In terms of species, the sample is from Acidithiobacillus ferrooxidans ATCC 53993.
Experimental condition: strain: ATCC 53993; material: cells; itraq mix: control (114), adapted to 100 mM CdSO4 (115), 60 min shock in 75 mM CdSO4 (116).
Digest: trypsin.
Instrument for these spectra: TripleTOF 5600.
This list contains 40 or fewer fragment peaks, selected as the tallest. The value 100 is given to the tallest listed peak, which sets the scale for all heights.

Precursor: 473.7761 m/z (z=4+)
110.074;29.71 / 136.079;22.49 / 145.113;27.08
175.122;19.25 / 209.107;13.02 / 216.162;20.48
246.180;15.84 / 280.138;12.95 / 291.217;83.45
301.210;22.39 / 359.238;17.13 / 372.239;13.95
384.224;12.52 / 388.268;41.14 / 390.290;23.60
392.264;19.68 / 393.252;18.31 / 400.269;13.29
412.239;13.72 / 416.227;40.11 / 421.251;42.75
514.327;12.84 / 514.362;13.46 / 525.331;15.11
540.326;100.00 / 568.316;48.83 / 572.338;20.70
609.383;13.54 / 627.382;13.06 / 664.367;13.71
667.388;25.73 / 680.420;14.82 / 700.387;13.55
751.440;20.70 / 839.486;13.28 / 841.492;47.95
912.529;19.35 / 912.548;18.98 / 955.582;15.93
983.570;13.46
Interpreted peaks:
  291.217 y1 +K(+144.10)
  390.290 y2 +V
  301.210 b1 +(+144.10)-R
  841.492 b6
  421.251 b6++
  912.529 b7 +A
  983.570 b8 +A
  664.367 y4-NH3
  412.239 b2-NH3
  525.331 b3-NH3
  514.362 a3
What it could be:
1) (+144.10)-RQILADAAVEQYVK(+144.10) (prob. 0.90)
Precursor error: -0.9 ppm
Intensity explained: 32%
Bond coverage: 6 of 13
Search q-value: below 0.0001
From protein: peptidylprolyl isomerase (DN052_05660, A0A2W1K680)
Protein positions: 91-104
Protein's organism: Acidithiobacillus ferrooxidans
Measured neutral mass: 1891.075 Da
Order not shown by the fragments: Q2-D6, V9-Y12